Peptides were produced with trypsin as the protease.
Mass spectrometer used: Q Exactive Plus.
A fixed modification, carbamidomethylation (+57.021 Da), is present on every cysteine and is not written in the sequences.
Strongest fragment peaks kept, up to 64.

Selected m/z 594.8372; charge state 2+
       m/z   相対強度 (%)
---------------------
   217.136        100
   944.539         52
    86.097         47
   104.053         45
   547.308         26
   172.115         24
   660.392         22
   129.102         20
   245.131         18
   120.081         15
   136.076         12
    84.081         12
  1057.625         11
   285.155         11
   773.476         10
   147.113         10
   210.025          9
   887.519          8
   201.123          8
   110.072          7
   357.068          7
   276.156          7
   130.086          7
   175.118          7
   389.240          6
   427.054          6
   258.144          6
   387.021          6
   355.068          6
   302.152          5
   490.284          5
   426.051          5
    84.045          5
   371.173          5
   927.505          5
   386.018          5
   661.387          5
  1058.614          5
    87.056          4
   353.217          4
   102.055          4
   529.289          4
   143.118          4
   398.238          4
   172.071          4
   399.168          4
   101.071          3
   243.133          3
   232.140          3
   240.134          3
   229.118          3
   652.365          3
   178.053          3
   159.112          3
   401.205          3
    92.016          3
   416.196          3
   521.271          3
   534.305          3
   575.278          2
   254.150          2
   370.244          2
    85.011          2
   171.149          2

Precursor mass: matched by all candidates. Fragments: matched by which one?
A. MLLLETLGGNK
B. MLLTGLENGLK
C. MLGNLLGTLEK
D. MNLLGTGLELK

Answer: C (MLGNLLGTLEK).

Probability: 0.99
Matched peaks: 217.136: a2+, 944.539: y9+, 86.097: immonium L/I, 104.053: immonium M, 547.308: y5+, 660.392: y6+, 129.102: y1-H2O+, 245.131: b2+, 84.081: immonium K-NH3, 1057.625: y10+, 285.155: internal-LGN, 773.476: y7+, 147.113: y1+, 887.519: y8+, 276.156: y2+, 130.086: y1-NH3+, 389.240: y3+, 258.144: y2-H2O+, 302.152: b3+, 490.284: y4+, 84.045: immonium E-H2O, 927.505: y9-NH3+, 87.056: immonium N, 102.055: immonium E, 398.238: internal-LGNL, 172.071: internal-GN, 399.168: b4-NH3+, 243.133: internal-LE, 401.205: internal-GTLE, 416.196: b4+